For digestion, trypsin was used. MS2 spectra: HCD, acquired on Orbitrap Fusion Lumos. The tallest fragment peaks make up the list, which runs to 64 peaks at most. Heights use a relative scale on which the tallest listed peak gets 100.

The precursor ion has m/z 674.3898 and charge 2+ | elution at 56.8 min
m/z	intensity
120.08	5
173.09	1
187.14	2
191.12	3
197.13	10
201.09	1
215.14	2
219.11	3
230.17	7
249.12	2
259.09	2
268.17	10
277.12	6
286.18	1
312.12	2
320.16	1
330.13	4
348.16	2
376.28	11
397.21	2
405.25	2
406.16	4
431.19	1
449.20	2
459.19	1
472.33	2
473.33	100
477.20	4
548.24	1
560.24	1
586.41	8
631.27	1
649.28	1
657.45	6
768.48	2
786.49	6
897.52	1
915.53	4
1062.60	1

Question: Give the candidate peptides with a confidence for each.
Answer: LTAFEEAIPK[+229.1629], probability 0.99

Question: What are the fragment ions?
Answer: y1 at 376.28 | y2 at 473.33 | y3 at 586.41 | y4 at 657.45 | y5 at 786.49 | y6 at 915.53 | y7 at 1062.60 | b2 at 215.14 | b3 at 286.18 | y5-H2O at 768.48 | y6-H2O at 897.52 | b2-H2O at 197.13 | b3-H2O at 268.17 | a2 at 187.14 | internal-TA at 173.09 | internal-AF-CO at 191.12 | internal-EA at 201.09 | internal-AF at 219.11 | internal-FE-CO at 249.12 | internal-EE at 259.09 | internal-FE at 277.12 | internal-EEA-H2O at 312.12 | internal-TAF at 320.16 | internal-EEA at 330.13 | internal-AFE at 348.16 | internal-FEE at 406.16 | internal-TAFE at 449.20 | internal-AFEE at 477.20 | Imm-F at 120.08 | intact tag at 230.17

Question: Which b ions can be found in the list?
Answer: b2 and b3.

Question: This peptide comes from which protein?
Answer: Aspartyl aminopeptidase (Dnpep, Q9Z2W0), residues 328 to 337; number of other genes with the same peptide: 1.

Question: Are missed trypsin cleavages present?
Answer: None present.

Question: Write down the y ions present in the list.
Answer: y1, y2, y3, y4, y5, y6 and y7.